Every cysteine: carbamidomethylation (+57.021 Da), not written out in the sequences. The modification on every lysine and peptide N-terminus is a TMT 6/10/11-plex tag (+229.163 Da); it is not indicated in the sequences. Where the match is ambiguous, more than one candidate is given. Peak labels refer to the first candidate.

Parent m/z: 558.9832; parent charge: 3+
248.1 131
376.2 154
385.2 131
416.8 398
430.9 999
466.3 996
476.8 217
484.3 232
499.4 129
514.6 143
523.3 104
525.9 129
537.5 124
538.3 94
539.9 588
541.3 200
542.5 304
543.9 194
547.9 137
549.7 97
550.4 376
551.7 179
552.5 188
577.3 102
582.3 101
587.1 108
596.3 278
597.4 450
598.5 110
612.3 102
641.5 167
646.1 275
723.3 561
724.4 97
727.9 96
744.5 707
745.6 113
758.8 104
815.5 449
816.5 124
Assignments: 385.2 is y3, 484.3 is y4, 597.4 is y5, 744.5 is y6, 815.5 is y7, 476.8 is y8++, 723.3 is b4, 430.9 is b5++, 539.9 is b7++, 596.3 is b8++, 646.1 is b9++, 582.3 is a3, 466.3 is b6++ or y4-H2O, 598.5 is y5 isotope, 724.4 is b4 isotope, 745.6 is y6 isotope, 816.5 is y7 isotope
Peptide: CYGLHAFIVPIR
Estimated confidence: 0.99
Mods: only the fixed ones
Chemical formula: C76[13C]4H124N19[15N]O17S
Calculated monoisotopic mass: 1673.9279 Da
Share of listed intensity explained: 63%
Backbone bonds with an ion: 6 of 11
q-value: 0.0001
Source protein: Peroxisomal acyl-coenzyme A oxidase 1 (ACOX1, Q15067)
Protein positions: 199-210
Organism: Homo sapiens

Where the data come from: Biological source: Homo sapiens. Sample conditions: material: cells; health: high grade serous ovarian cancer; extract: acetyl-lysine peptide enrichment (acetylome); multiplexed conditions: cell line pairs (platinum-sensitive and resistant), carboplatin 8 h, 24 h or vehicle, plus bridge channel. The proteins had been digested by trypsin. Acquisition: CID on Orbitrap Fusion. Fragment masses are of low resolution, good to about 0.5 m/z.